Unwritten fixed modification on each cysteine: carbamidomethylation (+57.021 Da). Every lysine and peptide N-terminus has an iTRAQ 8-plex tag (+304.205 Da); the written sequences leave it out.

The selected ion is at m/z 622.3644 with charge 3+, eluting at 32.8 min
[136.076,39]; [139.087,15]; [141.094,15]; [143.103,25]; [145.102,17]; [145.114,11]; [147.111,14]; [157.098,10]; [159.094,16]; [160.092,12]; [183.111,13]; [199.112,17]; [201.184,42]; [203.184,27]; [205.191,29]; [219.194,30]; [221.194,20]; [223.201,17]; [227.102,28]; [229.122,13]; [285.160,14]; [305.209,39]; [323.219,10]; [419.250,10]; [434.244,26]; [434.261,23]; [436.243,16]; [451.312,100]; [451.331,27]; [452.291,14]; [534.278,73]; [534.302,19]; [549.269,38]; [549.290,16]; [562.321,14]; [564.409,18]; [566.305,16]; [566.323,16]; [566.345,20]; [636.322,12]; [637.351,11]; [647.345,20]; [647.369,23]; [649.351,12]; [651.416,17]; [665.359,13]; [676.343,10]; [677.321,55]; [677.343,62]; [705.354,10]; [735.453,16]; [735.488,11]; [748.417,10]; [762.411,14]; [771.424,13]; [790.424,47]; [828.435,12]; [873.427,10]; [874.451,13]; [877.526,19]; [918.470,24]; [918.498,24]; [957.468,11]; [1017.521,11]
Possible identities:
1. EDQIQVIGNLK | 99%
PTMs: only the fixed ones | Matched intensity: 23% | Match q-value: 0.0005 | Source protein: Talin 2 (TLN2, A0ABI7ZL41) | Protein positions: 1298-1308 | Protein's organism: Felis catus | Precursor neutral mass: 1864.071 Da | Order not fixed by the main ion series: V6-I7, G8-N9
Ion assignments: 451.312 (y1); 564.409 (y2); 735.453 (y4); 434.261 (b1); 549.290 (b2); 677.343 (b3); 790.424 (b4); 918.470 (b5); 649.351 (a3)

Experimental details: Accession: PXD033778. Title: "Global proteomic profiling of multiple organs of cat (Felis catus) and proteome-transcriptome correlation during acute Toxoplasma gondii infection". The sample was taken from Felis catus. Protease: trypsin. Mass spectrometer: TripleTOF 5600.